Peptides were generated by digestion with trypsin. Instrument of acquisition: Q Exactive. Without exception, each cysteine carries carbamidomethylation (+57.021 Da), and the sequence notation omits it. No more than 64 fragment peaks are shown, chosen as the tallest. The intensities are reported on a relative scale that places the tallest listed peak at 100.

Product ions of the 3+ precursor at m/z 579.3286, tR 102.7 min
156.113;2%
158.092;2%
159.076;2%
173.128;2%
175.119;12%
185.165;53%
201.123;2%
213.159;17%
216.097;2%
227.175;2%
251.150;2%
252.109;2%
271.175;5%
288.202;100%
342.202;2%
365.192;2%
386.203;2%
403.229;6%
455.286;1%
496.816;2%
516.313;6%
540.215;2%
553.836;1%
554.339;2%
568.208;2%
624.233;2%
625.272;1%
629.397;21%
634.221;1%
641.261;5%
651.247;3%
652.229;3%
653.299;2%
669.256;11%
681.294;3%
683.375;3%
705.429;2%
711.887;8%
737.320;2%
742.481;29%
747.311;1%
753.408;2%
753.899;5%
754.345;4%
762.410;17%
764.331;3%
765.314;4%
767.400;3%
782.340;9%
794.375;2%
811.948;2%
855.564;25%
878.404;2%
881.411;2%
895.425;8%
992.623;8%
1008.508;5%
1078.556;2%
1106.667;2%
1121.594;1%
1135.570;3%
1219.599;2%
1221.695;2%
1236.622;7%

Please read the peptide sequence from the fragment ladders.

Precursor neutral mass is 1734.964 Da (m/z 579.3286, charge state 3+).

y fragments, read from the C-terminus, starting with one water and one proton (19.018):
y1 175.119: +156.101 = R
y2 288.202: +113.083 = L/I
y3 403.229: +115.027 = D
y4 516.313: +113.084 = L/I
y5 629.397: +113.084 = L/I
y6 742.481: +113.084 = L/I
y7 855.564: +113.083 = L/I
y8 992.623: +137.059 = H
y9 1106.667: +114.044 = N
y10 1221.695: +115.028 = D
MH+ - last y ion: 514.28 = residues not identified by this step

Beginning at a proton (1.007), read the b ions from the N-terminus:
b2 213.159: +212.152 = tentatively L/I + V, order unknown
b? 881.411: +668.252 = residues not identified by this step

Between the cleavages of b 213.159 and y 1221.695, by the precursor mass: 302.12 = residues not identified by this step

The steps fix [gap 212.152][gap 302.12]DNHLLLLDLR, where a mass stands for residues that they leave open. L stands for leucine or isoleucine, which have the same mass.

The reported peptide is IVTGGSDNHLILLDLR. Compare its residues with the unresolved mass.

212.152 Da is IV, whose residues add up to 212.152.
302.12 Da is TGGS, whose residues add up to 302.123.
The whole peptide comes to 1734.963 Da, against 1734.964 measured.

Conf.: confident
Peak identities: 175.119 is y1; 288.202 is y2; 403.229 is y3; 516.313 is y4; 629.397 is y5; 742.481 is y6; 855.564 is y7; 992.623 is y8; 496.816 is y8^2; 1106.667 is y9; 553.836 is y9^2; 1221.695 is y10; 683.375 is y12^2; 711.887 is y13^2; 762.410 is y14^2; 811.948 is y15^2; 213.159 is b2; 881.411 is b9; 158.092 is y1-NH3; 271.175 is y2-NH3; 386.203 is y3-NH3; 753.408 is y14-H2O^2; 753.899 is y14-NH3^2; 185.165 is a2; 159.076 is internal-TG; 173.128 is internal-VT-CO; 201.123 is internal-VT; 216.097 is internal-TGG; 227.175 is internal-LI; 251.150 is internal-HL; 252.109 is internal-NH; 342.202 is internal-LLD; 365.192 is internal-NHL; 455.286 is internal-ILLD